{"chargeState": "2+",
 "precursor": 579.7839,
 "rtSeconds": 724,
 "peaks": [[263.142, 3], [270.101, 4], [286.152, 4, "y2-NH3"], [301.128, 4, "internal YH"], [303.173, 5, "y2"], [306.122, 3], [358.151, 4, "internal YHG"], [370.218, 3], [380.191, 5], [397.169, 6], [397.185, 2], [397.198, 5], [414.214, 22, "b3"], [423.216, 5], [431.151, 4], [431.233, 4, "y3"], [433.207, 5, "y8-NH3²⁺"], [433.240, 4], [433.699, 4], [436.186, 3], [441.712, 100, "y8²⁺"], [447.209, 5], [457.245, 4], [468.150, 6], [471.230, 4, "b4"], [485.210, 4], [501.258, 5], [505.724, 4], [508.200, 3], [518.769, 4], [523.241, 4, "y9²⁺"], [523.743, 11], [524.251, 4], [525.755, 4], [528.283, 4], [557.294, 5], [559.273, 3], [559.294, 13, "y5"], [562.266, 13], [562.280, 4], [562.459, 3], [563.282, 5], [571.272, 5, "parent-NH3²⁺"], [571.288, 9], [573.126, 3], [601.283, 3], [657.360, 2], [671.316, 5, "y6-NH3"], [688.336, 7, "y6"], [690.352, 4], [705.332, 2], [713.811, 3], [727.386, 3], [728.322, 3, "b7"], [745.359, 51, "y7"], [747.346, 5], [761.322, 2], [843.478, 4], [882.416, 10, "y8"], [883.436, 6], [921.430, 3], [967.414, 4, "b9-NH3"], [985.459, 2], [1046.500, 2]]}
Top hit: LYHGEGAQQR (0.99)
Molecular formula: C49H75N17O16; Error: -3.9 ppm; Bonds covered: 7 of 9; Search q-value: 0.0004; Source protein: Exportin-1 (XPO1, O14980); Observed mass: 1157.553 Da; Specificity: one end was not made by the enzyme

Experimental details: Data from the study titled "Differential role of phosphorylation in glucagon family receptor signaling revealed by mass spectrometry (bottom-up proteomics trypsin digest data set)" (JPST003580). Biological source: Homo sapiens. For digestion, trypsin was used.